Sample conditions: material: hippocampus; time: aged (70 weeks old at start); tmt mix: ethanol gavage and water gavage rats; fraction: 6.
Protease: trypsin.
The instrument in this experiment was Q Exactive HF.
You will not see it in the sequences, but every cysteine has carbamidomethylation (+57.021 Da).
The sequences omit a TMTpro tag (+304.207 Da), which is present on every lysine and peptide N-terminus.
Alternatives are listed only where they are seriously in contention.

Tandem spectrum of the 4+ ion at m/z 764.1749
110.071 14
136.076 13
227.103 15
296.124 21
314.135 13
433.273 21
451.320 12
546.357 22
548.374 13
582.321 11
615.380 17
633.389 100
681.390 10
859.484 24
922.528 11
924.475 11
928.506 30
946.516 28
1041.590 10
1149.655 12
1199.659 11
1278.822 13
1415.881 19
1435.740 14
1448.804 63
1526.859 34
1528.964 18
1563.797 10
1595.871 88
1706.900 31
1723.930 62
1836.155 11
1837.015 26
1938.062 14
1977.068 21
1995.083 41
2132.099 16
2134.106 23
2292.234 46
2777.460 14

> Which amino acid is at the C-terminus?
Arginine, i.e. R.

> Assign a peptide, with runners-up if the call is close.
QLSPESLGTLQFGELNLGKEER (99%)

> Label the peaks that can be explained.
922.528 (y5+); 1149.655 (y7+ +NL); 1448.804 (y10+ +GEL); 1595.871 (y11+ +F); 1723.930 (y12+ +Q); 1837.015 (y13+ +L); 1938.062 (y14+ +T); 1995.083 (y15+ +G); 433.273 (b1+ +Q); 546.357 (b2+ +L); 633.389 (b3+ +S); 859.484 (b5+ +PE); 946.516 (b6+ +S); 1706.900 (y12-NH3+); 1977.068 (y15-H2O+); 615.380 (b3-H2O+); 928.506 (b6-H2O+); 1041.590 (b7-H2O+); 1199.659 (b9-H2O+); 227.103 (internal-PE); 296.124 (internal-SPE-H2O); 314.135 (internal-SPE)

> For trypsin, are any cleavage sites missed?
The peptide has 1, after K19.

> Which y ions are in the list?
y5, y7, y10, y11, y12, y13, y14 and y15.

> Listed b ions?
b1, b2, b3, b5 and b6.